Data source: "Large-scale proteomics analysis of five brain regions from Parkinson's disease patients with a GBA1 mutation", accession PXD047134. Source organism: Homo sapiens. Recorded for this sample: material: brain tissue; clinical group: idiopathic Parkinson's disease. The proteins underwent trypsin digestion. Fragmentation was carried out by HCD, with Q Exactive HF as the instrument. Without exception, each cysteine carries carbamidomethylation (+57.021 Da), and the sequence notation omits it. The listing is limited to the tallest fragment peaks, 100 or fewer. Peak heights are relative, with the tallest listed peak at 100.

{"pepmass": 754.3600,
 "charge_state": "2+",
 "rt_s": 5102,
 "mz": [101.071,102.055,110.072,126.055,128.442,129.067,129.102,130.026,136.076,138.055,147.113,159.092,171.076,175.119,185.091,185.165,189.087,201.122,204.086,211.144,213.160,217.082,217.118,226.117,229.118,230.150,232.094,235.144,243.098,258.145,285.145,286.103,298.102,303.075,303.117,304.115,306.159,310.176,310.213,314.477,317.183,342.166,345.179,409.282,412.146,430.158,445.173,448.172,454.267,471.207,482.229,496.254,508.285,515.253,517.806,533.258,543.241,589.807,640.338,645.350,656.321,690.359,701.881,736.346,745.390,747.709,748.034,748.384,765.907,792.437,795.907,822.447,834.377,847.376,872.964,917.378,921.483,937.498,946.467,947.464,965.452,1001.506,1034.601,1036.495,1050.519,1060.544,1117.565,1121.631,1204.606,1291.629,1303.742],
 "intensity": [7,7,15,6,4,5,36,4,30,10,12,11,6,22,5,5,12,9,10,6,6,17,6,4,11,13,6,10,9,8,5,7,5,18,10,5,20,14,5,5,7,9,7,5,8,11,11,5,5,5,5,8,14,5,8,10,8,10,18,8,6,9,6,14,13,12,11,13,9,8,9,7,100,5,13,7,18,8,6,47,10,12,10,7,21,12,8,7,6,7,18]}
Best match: SESSGILPNTTDMR
Assignment confidence: confident
Other possibilities: nothing close
Precursor mass error: +4.7 ppm; Explained intensity: 32%; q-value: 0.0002; Protein's organism: Homo sapiens; Precursor neutral mass: 1506.705 Da
Peak labels: imm. E (102.055) | y1 (175.119) | a2 (189.087) | b2 (217.082) | internal SSG (232.094) | internal SGI (258.145) | b3-18 (286.103) | b3 (304.115) | y2 (306.159) | internal SSGI (345.179) | b5-18 (430.158) | b5 (448.172) | b6-18 (543.241) | b7-18 (656.321) | y7 (834.377) | y8 (947.464) | y9 (1060.544) | y10 (1117.565) | y11 (1204.606) | y12 (1291.629)